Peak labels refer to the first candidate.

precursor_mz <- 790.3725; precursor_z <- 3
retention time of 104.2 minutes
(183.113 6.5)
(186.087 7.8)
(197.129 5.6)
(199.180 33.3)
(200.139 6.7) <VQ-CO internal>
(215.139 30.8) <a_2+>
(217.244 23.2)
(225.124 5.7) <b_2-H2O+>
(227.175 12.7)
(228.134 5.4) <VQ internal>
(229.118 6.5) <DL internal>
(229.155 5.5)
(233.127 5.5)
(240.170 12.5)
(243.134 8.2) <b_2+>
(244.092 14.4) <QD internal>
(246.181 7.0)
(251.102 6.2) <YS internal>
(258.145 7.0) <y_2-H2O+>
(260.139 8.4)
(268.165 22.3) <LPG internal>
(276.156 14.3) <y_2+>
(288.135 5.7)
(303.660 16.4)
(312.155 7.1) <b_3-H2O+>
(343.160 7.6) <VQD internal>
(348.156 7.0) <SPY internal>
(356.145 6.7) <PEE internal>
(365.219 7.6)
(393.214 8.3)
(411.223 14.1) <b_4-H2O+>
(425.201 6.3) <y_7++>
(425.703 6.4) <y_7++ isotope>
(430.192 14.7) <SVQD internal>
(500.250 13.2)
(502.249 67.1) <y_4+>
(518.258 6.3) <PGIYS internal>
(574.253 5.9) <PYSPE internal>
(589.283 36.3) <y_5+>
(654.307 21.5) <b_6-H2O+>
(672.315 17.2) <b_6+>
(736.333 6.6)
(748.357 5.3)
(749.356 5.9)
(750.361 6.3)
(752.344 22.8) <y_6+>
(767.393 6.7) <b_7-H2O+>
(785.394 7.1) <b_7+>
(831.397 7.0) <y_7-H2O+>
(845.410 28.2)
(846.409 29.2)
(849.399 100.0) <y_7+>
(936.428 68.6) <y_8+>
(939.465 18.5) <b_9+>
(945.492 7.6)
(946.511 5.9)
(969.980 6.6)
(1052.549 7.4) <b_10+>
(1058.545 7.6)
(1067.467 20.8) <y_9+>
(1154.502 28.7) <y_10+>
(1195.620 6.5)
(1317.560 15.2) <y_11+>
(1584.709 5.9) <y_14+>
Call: EISVQDLPGIYSMSPYSPEEK (probable)
Elemental formula: C105H161N23O37S
Calculated monoisotopic mass: 2368.1144 Da
Matched intensity: 69%
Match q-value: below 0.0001
From protein: Ferrous iron transport protein B (feoB, Q8DVC3)
Protein positions: 48-68
Measured neutral mass: 2368.096 Da
Order taken from the database: E1-I2, S3-D6, P8-G9, P18-E19, E20-K21

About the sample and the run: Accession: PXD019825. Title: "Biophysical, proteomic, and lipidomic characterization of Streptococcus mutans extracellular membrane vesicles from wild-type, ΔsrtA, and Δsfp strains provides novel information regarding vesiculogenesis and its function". In terms of species, the sample is from Streptococcus mutans serotype C. Recorded for this sample: material: cytoplasmic membrane; medium: Terleckyj defined medium; genotype: wild type. Protease for the digest: trypsin. Instrument used: Q Exactive HF.